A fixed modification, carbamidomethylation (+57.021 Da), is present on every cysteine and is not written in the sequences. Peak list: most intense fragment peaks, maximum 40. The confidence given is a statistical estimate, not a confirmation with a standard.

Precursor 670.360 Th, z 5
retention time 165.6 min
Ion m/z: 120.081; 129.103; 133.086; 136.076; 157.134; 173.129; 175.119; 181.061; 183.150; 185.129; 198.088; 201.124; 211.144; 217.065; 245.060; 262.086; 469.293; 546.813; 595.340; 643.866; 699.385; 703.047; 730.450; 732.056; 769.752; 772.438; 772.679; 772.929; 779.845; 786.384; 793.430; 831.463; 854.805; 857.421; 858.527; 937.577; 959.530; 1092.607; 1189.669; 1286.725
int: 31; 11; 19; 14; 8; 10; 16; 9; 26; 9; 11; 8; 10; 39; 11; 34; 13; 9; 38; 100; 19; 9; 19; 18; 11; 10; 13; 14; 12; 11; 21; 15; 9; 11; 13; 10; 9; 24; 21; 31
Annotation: 175.12 y_1; 730.45 y_6; 546.81 y_9 2+; 1189.67 y_10; 595.34 y_10 2+; 1286.73 y_11; 643.87 y_11 2+; 703.05 y_18 3+; 732.06 y_19 3+; 769.75 y_20 3+; 793.43 y_21 3+; 854.81 y_23 3+; 959.53 y_27 3+; 262.09 b_2; 786.38 b_8; 857.42 b_9; 699.39 y_12-NH3 2+; 198.09 b_2-CH4SO; 245.06 b_2-NH3; 157.13 int LA-CO; 173.13 int IS-CO; 183.15 int PL-CO; 185.13 int LA; 201.12 int IS; 211.14 int PL; 120.08 immonium F
Candidate peptides:
1. M[Oxidation]NPLGSGLALAISHASHFLQPPPHQSIIIER, 0.90

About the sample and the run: The sample was obtained from Homo sapiens. Sample conditions: run type: fraction series; strain: HEK293; material: cells; dose: 250 µg peptide; fraction: 06. Digested with trypsin. Fragmentation mode: HCD.